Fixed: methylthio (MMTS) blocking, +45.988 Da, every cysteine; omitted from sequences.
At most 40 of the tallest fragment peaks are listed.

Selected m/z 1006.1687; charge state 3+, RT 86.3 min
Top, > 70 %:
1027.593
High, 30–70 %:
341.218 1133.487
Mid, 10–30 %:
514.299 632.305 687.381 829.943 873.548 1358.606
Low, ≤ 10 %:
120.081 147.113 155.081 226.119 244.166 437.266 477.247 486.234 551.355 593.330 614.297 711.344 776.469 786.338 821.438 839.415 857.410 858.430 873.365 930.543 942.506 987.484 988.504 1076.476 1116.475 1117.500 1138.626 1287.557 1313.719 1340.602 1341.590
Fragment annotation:
mz,ion
147.113,y1 +K
244.166,y2 +P
341.218,y3 +P
551.355,y5 +PL
776.469,y7 +PQ
437.266,y8^2+ +P
930.543,y9 +G
1027.593,y10 +P
514.299,y10^2+
1313.719,y13 +GTQ
829.943,y16^2+ +PTF
942.506,y19^2+ +PGA
155.081,b2 +GP
786.338,b7
873.365,b8 +S
1133.487,b10 +PY
1287.557,b12 +PG
1358.606,b13 +A
1138.626,y11-17
821.438,y16-17^2+
1116.475,b10-17
1340.602,b13-18
1341.590,b13-17
226.119,internal PQ
477.247,internal PGPPQ
486.234,internal PYPGA
632.305,internal PTFGTQ
120.081,Imm-F
Candidates:
#1 GPQPNYESPYPGAPTFGTQPGPPQPLPPK - 99%
Chemical formula: C140H202N34O41 | Calculated mass: 3015.4767 Da | Mass error: +2.5 ppm | Intensity explained: 82% | Bond coverage: 15 of 28 | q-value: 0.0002 | Protein match: SEC24 homolog C, COPII coat complex component (Sec24c, A0A0G2K626) | Location: 292-320 | Protein's organism: Rattus norvegicus | Precursor neutral mass: 3015.484 Da | Residues whose order the peaks leave open: G1-P2, Q3-E7, P9-Y10, P11-G12, P14-F16, G17-Q19, P23-Q24, P25-L26

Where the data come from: The sample was obtained from Rattus norvegicus. Sample conditions: strain: BXH6 recombinant inbred; material: liver; genotype: Tuft1 nonsense mutant. The peptides result from digestion with trypsin. Instrument used: Orbitrap Exploris 480. Fragmentation used: HCD.